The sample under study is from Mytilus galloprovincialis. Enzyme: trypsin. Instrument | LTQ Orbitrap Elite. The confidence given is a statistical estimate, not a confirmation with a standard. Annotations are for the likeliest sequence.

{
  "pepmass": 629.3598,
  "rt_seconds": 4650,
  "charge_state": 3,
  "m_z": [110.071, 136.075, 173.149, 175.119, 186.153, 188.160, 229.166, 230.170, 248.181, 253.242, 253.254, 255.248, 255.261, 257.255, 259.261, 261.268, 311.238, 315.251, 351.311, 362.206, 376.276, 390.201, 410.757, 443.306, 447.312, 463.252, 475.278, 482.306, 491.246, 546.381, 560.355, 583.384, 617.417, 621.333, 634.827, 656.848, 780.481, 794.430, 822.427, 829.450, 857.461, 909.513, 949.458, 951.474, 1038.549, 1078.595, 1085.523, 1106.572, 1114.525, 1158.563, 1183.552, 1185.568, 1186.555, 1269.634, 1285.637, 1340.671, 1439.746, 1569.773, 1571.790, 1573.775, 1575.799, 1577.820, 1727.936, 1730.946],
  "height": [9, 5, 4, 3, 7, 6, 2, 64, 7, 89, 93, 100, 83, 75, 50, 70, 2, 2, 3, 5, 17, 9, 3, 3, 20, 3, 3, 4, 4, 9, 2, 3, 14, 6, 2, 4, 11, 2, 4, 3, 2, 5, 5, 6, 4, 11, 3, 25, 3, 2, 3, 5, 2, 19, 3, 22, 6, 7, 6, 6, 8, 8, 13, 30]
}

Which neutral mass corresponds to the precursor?
That works out to 1885.058 Da: (m/z − 1.00728) × 3.

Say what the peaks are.
* 376.276 = y1 +K[+229.1629]
* 447.312 = y2 +A
* 546.381 = y3 +V
* 617.417 = y4 +A
* 780.481 = y5 +Y
* 909.513 = y6 +E
* 1038.549 = y7 +E
* 390.201 = b1 +[+229.1629]-C[+57.0215]
* 491.246 = b2 +T
* 1106.572 = b5 +K[+229.1629]EE
* 1269.634 = b6 +Y
* 1340.671 = b7 +A
* 1439.746 = b8 +V
* 362.206 = a1
* 463.252 = a2
* 1078.595 = a5
* 136.075 = Imm-Y
* 230.170 = whole tag

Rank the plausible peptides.
[+229.1629]-C[+57.0215]TK[+229.1629]EEYAVAK[+229.1629]
Probability: 0.99

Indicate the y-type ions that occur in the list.
y1, y2, y3, y4, y5, y6 and y7.